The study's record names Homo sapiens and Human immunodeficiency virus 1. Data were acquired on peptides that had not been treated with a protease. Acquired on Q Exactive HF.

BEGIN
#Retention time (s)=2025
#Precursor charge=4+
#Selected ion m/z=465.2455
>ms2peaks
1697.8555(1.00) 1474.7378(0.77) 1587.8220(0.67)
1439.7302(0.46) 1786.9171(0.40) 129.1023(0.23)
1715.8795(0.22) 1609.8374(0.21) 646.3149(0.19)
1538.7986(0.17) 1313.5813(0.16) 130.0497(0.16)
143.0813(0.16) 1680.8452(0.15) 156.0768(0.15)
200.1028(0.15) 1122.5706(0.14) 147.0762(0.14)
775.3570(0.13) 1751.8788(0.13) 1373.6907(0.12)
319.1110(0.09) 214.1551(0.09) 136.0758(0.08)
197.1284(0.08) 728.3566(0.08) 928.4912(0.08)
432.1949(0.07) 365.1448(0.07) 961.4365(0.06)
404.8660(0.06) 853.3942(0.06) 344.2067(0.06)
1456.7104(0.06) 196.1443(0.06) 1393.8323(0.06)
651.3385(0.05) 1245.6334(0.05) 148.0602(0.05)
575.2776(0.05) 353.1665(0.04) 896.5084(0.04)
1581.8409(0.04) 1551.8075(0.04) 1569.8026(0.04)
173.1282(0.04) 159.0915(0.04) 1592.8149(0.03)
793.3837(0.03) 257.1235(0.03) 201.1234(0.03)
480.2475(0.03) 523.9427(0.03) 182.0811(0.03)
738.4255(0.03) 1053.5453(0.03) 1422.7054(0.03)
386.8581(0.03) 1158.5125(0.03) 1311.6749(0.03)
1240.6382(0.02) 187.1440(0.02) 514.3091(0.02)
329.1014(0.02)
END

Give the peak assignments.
{"148.0602": "y1 +E", "575.2776": "y5", "646.3149": "y6 +A", "775.3570": "y7 +E", "961.4365": "y8 +W", "1245.6334": "y10 +RK", "1373.6907": "y11 +Q", "1474.7378": "y12 +T", "1587.8220": "y13 +I", "1715.8795": "y14 +Q", "1786.9171": "y15 +A", "143.0813": "b2 +AA", "130.0497": "y1-H2O", "1569.8026": "y13-H2O", "1697.8555": "y14-H2O", "200.1028": "internal AQ", "514.3091": "internal TQRK", "159.0915": "W immonium"}

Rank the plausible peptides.
AAQITQRKWEAAREAE
Conf.: 0.99

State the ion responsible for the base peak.
m/z 1697.8555 corresponds to y14-H2O, i.e. the last 14 residues (QITQRKWEAAREAE), charge 1+ after loss of water.

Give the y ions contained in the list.
y1, y5, y6, y7, y8, y10, y11, y12, y13, y14 and y15.

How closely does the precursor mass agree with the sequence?
The calculated m/z is 465.2446, so the error is +1.9 ppm.